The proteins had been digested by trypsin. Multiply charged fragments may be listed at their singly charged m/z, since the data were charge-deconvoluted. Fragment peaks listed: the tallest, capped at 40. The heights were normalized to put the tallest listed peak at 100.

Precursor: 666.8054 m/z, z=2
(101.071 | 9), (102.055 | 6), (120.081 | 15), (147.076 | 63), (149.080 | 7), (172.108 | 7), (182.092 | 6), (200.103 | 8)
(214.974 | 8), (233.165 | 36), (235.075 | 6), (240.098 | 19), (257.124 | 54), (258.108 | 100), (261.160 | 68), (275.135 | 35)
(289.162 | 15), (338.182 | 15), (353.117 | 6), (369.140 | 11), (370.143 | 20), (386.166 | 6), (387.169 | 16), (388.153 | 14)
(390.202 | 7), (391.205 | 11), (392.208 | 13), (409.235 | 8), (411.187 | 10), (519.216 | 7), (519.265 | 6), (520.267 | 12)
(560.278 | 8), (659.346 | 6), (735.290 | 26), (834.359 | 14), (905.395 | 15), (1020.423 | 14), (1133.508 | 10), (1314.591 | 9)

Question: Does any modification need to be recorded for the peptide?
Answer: No reportable modification.

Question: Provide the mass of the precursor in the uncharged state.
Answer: Computed: 1331.596 Da. Method: (m/z − 1.00728) × 2.

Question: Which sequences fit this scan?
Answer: {"QALDAVTDDDNR": 0.99}

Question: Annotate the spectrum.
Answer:
y2: 289.16
y4: 519.22
y6: 735.29
y7: 834.36
y8: 905.40
y9: 1020.42
y10: 1133.51
b2: 200.10
b2-H2O: 182.09
b4-NH3: 411.19
a1: 101.07
a2: 172.11

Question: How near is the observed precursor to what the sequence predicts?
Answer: From the calculated m/z, 666.8049, an error of +0.7 ppm follows.

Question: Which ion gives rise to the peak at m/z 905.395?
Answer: The identity of the m/z 905.395 peak is y8: the last 8 residues (AVTDDDNR), charge 1+.

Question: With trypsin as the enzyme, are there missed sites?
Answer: No.

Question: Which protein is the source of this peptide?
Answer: Valine--tRNA ligase, mitochondrial 1 isoform X1 (LOC107793466, A0AC58SPN9, Nicotiana tabacum), residues 493 to 504 (other genes whose proteins hold it: 1).